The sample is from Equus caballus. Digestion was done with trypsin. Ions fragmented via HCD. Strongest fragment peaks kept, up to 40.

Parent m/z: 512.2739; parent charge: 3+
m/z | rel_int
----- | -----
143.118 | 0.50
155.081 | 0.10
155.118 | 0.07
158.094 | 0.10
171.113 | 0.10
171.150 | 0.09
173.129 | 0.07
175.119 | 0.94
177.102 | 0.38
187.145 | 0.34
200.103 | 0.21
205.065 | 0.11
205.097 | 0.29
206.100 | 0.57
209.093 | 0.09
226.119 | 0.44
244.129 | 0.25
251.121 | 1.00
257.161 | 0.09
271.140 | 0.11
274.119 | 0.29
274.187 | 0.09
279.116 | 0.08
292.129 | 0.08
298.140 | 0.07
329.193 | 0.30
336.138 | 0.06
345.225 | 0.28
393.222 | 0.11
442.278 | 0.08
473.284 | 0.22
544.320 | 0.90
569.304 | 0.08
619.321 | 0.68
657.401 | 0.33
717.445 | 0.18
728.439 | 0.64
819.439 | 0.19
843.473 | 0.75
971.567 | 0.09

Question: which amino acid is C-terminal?
The residue is arginine (R).

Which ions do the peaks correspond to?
[(251.121, "a2"), (175.119, "y1"), (544.320, "y5"), (843.473, "y8"), (728.439, "y7"), (143.118, "internal GI-CO"), (177.102, "internal FG-CO"), (657.401, "y6"), (205.097, "internal FG"), (345.225, "y3"), (244.129, "internal DK"), (473.284, "y4"), (200.103, "internal AQ"), (271.140, "internal AQA"), (158.094, "y1-NH3"), (171.113, "internal GI"), (257.161, "y2-NH3"), (971.567, "y9"), (274.187, "y2"), (279.116, "b2"), (336.138, "b3")]

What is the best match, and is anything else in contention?
MFGIDKDAIAQAVR
Chance of being right: 99%

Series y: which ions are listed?
y1, y2, y3, y4, y5, y6, y7, y8 and y9.

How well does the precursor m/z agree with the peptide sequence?
By calculation the m/z is 512.2731, which means an error of +1.6 ppm.

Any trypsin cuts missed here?
1, namely after K6.